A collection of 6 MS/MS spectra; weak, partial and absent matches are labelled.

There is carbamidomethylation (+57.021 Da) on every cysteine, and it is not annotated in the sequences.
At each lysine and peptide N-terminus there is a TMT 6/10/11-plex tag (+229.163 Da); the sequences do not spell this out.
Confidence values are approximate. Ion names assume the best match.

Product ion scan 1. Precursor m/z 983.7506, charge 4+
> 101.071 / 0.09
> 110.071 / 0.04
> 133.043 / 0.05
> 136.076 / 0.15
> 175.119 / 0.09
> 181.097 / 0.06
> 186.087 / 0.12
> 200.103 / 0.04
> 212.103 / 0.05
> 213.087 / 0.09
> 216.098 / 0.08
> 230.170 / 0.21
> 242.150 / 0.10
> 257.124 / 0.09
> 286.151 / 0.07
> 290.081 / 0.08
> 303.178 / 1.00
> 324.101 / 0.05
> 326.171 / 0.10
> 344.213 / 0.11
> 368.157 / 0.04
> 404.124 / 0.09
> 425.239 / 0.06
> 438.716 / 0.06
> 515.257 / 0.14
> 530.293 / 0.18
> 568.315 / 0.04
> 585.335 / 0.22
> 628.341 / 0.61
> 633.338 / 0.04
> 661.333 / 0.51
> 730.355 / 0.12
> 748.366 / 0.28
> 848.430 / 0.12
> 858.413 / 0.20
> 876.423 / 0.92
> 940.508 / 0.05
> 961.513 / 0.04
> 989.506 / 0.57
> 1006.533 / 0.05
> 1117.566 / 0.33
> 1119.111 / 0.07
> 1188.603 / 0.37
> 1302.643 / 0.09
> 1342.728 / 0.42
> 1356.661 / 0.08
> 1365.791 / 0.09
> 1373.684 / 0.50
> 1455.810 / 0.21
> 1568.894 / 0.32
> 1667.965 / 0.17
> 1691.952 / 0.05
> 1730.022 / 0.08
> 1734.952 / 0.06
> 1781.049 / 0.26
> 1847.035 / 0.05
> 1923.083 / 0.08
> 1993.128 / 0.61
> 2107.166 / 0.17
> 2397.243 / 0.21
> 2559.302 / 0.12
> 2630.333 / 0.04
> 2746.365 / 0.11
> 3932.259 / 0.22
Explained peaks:
imm Q: 101.071
imm C(cam): 133.043
imm Y: 136.076
y1: 175.119
int AN: 186.087
int QA: 200.103
int NP: 212.103
int PD: 213.087
int SQ: 216.098
cleaved tag: 230.170
int QL: 242.150
int ANA: 257.124
y2-NH3: 286.151
int CE: 290.081
y2: 303.178
int YC: 324.101
int PDI: 326.171
b1: 344.213
int CEN: 404.124
int PDIV: 425.239
y4: 515.257
b2: 530.293
y5: 628.341
a3: 633.338
b3: 661.333
b4-H2O: 730.355
b4: 748.366
a5: 848.430
b5-H2O: 858.413
b5: 876.423
a6: 961.513
b6: 989.506
b7: 1117.566
b8: 1188.603
b9: 1302.643
y10: 1342.728
b10-NH3: 1356.661
b10: 1373.684
y11: 1455.810
y12: 1568.894
y13: 1667.965
y14: 1781.049
y16: 1993.128
y17: 2107.166
y20: 2559.302
y21: 2630.333
Peptide call: NWMSQLQANAYCENPDIVLIGNKADLPDQR - firm
Modifications: only the fixed ones | Bond coverage: 21 of 29 | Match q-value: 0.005

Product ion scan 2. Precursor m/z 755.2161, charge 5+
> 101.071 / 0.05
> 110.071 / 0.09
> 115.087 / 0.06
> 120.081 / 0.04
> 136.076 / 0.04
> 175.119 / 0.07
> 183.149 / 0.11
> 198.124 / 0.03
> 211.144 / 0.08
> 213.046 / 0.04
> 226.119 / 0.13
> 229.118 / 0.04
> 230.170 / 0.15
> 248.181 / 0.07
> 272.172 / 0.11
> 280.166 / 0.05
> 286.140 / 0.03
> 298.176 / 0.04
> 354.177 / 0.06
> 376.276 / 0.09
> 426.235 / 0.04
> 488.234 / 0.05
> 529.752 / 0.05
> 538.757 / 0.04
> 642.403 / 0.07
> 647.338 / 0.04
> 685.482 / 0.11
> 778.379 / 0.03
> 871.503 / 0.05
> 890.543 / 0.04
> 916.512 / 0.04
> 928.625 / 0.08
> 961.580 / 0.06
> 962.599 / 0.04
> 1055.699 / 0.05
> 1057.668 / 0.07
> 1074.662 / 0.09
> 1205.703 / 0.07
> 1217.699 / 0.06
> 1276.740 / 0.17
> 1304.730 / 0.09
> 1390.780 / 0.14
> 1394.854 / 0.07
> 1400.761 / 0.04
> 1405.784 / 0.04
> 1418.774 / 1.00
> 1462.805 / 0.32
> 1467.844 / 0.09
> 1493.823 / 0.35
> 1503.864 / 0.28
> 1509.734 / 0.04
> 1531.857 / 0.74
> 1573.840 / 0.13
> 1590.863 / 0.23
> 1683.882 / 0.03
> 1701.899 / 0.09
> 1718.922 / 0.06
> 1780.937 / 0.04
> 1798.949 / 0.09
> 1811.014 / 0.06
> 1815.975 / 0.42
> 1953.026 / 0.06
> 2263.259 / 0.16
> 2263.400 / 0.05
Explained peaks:
imm Q: 101.071
imm F: 120.081
y1: 175.119
int IP-CO: 183.149
int QP-CO: 198.124
int IP: 211.144
int QP: 226.119
cleaved tag: 230.170
y2: 272.172
int PLS-H2O: 280.166
int PLS: 298.176
int QPQ: 354.177
int PLSQ: 426.235
int KEC: 647.338
b11^2: 871.503
y5: 890.543
b4: 928.625
y6: 961.580
b5: 1057.668
y7: 1074.662
y8: 1205.703
b6: 1217.699
y9: 1276.740
b7: 1304.730
a8: 1390.780
b8-H2O: 1400.761
y10: 1405.784
b8: 1418.774
y11: 1462.805
a9: 1503.864
b9: 1531.857
y12-NH3: 1573.840
y12: 1590.863
y13-NH3: 1701.899
y13: 1718.922
y14-NH3: 1798.949
b12-H2O: 1811.014
y14: 1815.975
Peptide call: EIVKECSNIPLSQPQQGEAMLANFKPR - firm
Modifications: only the fixed ones | Bond coverage: 19 of 26 | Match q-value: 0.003

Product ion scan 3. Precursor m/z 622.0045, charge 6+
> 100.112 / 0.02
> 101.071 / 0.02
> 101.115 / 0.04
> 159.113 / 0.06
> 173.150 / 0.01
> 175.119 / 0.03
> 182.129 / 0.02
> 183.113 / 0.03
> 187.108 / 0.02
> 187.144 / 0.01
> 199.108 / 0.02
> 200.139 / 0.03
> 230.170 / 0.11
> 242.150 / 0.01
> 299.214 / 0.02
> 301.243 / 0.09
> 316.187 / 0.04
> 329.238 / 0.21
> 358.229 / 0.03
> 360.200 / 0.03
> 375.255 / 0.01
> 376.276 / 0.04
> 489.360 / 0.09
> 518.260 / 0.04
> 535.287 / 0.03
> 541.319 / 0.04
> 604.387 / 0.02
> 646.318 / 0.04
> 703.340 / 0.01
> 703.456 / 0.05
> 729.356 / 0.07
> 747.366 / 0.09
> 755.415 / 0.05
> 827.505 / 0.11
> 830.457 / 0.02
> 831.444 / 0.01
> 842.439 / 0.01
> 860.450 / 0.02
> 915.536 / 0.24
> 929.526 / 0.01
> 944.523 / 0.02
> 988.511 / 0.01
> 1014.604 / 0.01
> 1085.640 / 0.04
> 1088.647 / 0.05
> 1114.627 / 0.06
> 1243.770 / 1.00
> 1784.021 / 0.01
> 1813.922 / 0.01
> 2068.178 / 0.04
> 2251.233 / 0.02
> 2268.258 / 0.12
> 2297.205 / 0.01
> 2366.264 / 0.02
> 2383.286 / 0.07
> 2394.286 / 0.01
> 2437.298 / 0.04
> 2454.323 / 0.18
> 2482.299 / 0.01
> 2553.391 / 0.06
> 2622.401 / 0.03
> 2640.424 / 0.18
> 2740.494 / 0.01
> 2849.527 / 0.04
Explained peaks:
imm Q: 101.071
y1: 175.119
cleaved tag: 230.170
b1: 358.229
b2: 518.260
b3: 646.318
b4-H2O: 729.356
b4: 747.366
y5: 827.505
b5-H2O: 842.439
b5: 860.450
b6: 988.511
y12: 1784.021
y14: 2068.178
y16-NH3: 2251.233
y16: 2268.258
y17-NH3: 2366.264
y17: 2383.286
y18-NH3: 2437.298
y18: 2454.323
y19: 2553.391
y20-H2O: 2622.401
y20: 2640.424
y22-H2O: 2849.527
Peptide call: QCQTLQVSVADAEQRGENALKDAHSKR - firm
Modifications: only the fixed ones | Bond coverage: 15 of 26 | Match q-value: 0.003

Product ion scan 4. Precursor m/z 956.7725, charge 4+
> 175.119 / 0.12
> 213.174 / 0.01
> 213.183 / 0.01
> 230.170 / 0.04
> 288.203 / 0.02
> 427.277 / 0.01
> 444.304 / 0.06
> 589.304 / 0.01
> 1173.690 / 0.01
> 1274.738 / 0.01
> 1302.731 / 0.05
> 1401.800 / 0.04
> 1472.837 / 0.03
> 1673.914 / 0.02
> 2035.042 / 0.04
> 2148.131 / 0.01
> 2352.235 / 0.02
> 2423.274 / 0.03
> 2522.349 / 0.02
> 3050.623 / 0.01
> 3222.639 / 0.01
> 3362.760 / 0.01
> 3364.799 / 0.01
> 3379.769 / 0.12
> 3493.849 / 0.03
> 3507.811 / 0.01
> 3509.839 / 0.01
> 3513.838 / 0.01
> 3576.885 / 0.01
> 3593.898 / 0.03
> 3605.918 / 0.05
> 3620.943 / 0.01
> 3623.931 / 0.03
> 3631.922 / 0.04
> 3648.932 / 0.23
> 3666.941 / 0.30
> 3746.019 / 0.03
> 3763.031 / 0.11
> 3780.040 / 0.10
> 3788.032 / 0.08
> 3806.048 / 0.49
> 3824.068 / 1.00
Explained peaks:
y1: 175.119
cleaved tag: 230.170
y3-NH3: 427.277
y3: 444.304
b3: 589.304
b6: 1173.690
a7: 1274.738
b7: 1302.731
b8: 1401.800
b9: 1472.837
b11: 1673.914
b14: 2035.042
b15: 2148.131
y18: 2352.235
y19: 2423.274
y20: 2522.349
b24-H2O: 3362.760
y25: 3364.799
b25: 3493.849
b26-H2O: 3631.922
prec: 3824.068
Peptide call: TEELNKEVASNTEMIQTSKTEITDLRR - good
Modifications: only the fixed ones | Bond coverage: 12 of 26 | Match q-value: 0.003

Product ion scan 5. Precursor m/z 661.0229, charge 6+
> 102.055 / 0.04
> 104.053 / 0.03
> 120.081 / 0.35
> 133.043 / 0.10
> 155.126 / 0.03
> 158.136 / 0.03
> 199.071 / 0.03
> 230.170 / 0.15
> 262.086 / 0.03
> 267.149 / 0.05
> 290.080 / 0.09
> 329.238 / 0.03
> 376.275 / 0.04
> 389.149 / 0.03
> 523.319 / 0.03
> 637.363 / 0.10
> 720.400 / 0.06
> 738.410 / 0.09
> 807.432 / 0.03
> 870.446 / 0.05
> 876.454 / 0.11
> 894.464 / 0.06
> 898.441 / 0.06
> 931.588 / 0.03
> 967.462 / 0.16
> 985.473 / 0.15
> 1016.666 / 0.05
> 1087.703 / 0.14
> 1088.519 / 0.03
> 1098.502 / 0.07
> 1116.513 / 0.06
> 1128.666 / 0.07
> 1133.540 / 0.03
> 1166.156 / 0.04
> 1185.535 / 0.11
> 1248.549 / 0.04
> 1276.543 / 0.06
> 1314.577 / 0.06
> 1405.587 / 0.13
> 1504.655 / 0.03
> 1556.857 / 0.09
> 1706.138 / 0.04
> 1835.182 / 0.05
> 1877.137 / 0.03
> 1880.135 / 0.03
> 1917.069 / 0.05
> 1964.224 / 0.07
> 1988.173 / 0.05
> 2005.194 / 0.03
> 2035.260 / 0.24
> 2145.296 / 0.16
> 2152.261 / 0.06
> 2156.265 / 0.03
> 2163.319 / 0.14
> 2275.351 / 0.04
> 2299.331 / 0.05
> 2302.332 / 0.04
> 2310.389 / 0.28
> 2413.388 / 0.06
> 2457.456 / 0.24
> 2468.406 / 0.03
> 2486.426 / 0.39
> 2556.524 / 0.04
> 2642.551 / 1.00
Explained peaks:
imm E: 102.055
imm M: 104.053
imm F: 120.081
imm C(cam): 133.043
cleaved tag: 230.170
int TC: 262.086
int CE: 290.080
b1: 329.238
y1: 376.275
int CEV: 389.149
b3: 523.319
b4: 637.363
b5-H2O: 720.400
b5: 738.410
a6: 870.446
b6: 898.441
b7-H2O: 967.462
b7: 985.473
a8: 1088.519
b8-H2O: 1098.502
b8: 1116.513
a9: 1248.549
b9: 1276.543
b10: 1405.587
b11: 1504.655
y6: 1706.138
y7: 1835.182
y8: 1964.224
y9: 2035.260
y10-H2O: 2145.296
y10: 2163.319
y11: 2310.389
y12: 2457.456
y13: 2556.524
Peptide call: VHGNTCSMCEVFFQAEEEEKKKK - firm
Modifications: only the fixed ones | Bond coverage: 17 of 22 | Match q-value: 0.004

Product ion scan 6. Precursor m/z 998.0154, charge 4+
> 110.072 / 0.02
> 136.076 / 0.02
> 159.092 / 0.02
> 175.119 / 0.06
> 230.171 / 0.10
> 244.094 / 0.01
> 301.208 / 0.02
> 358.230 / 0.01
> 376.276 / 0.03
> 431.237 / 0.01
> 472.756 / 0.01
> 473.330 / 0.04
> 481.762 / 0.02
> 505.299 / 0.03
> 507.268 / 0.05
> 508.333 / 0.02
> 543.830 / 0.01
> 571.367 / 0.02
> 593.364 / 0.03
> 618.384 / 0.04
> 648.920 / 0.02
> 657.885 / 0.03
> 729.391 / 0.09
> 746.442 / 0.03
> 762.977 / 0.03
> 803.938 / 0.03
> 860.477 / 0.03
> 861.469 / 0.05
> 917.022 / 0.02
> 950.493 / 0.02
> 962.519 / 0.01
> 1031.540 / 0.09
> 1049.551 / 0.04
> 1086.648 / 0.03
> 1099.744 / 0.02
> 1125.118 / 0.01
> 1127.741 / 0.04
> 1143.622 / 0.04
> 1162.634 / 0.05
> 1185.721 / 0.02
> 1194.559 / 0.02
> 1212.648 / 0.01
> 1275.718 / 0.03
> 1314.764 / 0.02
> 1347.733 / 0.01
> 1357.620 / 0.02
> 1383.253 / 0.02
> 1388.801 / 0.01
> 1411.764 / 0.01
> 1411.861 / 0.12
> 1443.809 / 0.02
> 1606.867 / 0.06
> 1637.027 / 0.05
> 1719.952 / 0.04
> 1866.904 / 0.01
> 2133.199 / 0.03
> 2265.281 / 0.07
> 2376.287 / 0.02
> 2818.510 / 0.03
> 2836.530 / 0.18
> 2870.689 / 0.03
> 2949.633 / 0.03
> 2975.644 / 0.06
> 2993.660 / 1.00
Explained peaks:
imm Y: 136.076
y1: 175.119
cleaved tag: 230.171
b3: 618.384
b4: 746.442
b8: 1185.721
Peptide call: IQFQLNVLCGM[+15.9949]VYATGGRNRAGSLASVERYCPR - tentative

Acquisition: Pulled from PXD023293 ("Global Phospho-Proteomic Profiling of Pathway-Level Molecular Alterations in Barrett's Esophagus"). The sample was prepared from Homo sapiens. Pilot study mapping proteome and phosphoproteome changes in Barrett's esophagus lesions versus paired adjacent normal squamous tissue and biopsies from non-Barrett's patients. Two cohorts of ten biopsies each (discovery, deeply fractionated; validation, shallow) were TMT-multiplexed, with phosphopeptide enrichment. The proteins had been digested by trypsin. Tandem mass spectra were obtained on Q Exactive HF-X. Peaks come from MaxQuant's processed lists, in which most multiply charged fragments are given as 1+.